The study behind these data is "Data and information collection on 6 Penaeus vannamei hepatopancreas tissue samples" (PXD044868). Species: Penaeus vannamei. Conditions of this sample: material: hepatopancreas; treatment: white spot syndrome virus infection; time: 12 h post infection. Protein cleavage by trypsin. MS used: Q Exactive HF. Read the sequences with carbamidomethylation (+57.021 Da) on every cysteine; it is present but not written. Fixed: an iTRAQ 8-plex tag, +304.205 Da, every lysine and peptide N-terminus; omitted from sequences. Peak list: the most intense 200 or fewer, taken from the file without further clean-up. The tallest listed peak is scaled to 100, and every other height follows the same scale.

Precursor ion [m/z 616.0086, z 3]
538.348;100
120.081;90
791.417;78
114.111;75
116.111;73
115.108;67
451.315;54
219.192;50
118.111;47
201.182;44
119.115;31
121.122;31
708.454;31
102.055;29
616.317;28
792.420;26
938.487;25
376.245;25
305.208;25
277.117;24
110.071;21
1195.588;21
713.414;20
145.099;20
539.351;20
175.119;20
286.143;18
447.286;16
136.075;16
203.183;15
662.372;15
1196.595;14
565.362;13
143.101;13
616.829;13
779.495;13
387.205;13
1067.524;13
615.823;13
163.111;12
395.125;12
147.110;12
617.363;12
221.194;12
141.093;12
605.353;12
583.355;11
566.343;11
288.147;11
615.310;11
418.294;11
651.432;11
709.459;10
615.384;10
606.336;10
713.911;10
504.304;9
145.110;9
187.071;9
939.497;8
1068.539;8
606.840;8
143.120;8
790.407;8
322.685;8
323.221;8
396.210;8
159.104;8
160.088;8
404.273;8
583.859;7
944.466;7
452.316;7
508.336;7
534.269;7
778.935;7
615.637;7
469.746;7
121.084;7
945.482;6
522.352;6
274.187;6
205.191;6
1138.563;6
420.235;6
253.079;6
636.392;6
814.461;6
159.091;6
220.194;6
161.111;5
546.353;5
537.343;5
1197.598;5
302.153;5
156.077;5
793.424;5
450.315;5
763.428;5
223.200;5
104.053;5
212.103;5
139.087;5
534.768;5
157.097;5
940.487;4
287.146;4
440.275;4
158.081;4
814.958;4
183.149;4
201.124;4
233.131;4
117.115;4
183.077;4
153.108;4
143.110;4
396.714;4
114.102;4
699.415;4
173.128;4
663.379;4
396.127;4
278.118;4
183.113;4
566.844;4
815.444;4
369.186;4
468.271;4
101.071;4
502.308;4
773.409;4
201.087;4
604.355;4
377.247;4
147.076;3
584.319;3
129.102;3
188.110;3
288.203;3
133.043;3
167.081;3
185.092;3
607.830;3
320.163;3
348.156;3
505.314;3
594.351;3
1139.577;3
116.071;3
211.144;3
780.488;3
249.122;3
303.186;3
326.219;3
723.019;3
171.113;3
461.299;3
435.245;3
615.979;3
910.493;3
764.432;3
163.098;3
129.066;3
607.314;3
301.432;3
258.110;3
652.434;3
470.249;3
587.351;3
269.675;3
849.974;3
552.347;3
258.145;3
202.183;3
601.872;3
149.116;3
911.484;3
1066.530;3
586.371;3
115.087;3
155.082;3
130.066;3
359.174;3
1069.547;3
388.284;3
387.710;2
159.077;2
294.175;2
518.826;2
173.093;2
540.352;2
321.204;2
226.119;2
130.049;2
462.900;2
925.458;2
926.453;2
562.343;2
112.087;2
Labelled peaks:
451.315: y1
538.348: y2
269.675: y2(2+)
651.432: y3
326.219: y3(2+)
708.454: y4
779.495: y5
376.245: b1
447.286: b2
504.304: b3
605.353: b4
662.372: b5
791.417: b6
938.487: b7
1067.524: b8
1138.563: b9
1195.588: b10
584.319: y8-NH3(2+)
587.351: b4-H2O
773.409: b6-H2O
910.493: a7
258.145: int. GIS
348.156: int. FEA
102.055: immonium E
114.102: reporter ion
114.111: reporter ion
115.108: reporter ion
116.111: reporter ion
117.115: reporter ion
118.111: reporter ion
119.115: reporter ion
121.122: reporter ion
377.247: b1 M+1
452.316: y1 M+1
539.351: y2 M+1
540.352: y2 M+2
652.434: y3 M+1
663.379: b5 M+1
709.459: y4 M+1
792.420: b6 M+1
793.424: b6 M+2
939.497: b7 M+1
1196.595: b10 M+1
1197.598: b10 M+2
Rank 1: AAGTGEFEAGISK (firm, 99%)
Modified residues: only the fixed ones
Chemical formula: C67[13C]14H132N20[15N]2O26
Calculated mass: 1845.0094 Da
Explained intensity: 44%
Bond coverage: 12 of 12
Precursor neutral mass: 1845.004 Da
Specificity: one end was not made by the enzyme
Order not shown by the fragments: none